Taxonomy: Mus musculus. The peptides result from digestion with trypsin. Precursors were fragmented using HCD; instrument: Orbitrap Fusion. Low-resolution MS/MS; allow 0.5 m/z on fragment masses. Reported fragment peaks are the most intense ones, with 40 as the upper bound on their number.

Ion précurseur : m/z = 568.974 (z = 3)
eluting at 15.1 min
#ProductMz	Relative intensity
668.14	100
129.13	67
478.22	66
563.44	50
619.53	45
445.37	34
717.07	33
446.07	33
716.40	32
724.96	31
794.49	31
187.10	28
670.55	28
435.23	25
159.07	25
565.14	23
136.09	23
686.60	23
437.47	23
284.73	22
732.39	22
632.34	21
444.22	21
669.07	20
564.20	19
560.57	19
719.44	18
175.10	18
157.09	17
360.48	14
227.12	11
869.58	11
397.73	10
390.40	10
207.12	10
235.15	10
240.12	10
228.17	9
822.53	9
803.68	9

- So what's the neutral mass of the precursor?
  Mass (neutral) 1703.900 Da, computed as (m/z − 1.00728) × 3.

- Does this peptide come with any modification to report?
  None to report.

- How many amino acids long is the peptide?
  16 residues in total.

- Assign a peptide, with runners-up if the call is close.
  DASPPPAFKPEPPKAR (very strong, 99%)

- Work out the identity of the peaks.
  - y1-18, 157.09
- a2, 159.07
- y1, 175.10
- b2, 187.10
- y5(2+), 284.73
- y7(2+), 397.73
- y12(3+), 446.07
- y13(3+), 478.22
- p-18(3+), 563.44
- b6, 565.14
- y11(2+), 619.53
- y12(2+), 668.14
- y13(2+), 716.40
- y7, 794.49

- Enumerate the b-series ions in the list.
  b2 and b6.

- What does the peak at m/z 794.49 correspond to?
  The ion y7 accounts for m/z 794.49: the last 7 residues (PEPPKAR), charge 1+.